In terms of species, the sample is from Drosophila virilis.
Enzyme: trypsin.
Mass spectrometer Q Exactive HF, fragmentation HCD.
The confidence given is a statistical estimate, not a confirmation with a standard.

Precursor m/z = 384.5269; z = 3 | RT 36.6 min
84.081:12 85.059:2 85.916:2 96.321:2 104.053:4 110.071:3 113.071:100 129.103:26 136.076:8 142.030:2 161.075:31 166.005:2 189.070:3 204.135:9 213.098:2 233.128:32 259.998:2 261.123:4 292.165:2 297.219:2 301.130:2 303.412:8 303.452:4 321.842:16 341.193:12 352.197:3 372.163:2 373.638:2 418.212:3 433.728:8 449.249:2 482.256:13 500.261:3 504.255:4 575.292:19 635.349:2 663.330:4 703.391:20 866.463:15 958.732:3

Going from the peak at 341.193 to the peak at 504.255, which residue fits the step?
The residue mass of tyrosine (Y) is 163.063, which matches the gap of 163.062.

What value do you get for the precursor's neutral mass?
1150.559 Da, where the mass equals 3 times (m/z − 1.00728).

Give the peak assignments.
y2 +GK 204.135, y3 +H 341.193, y4 +Y 504.255, y5 +A 575.292, y6 +K 703.391, y6++ 352.197, y7 +Y 866.463, y7++ 433.728, y8++ +P 482.256, y8+++ 321.842, b2 +GM 189.070, y1-H2O 129.103, a2 161.075, int AYH 372.163, int KAYH 500.261, immonium K-NH3 84.081, immonium M 104.053, immonium H 110.071, immonium Y 136.076

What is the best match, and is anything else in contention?
GMPYKAYHGK
Confidence: 99%
Other possibilities: none found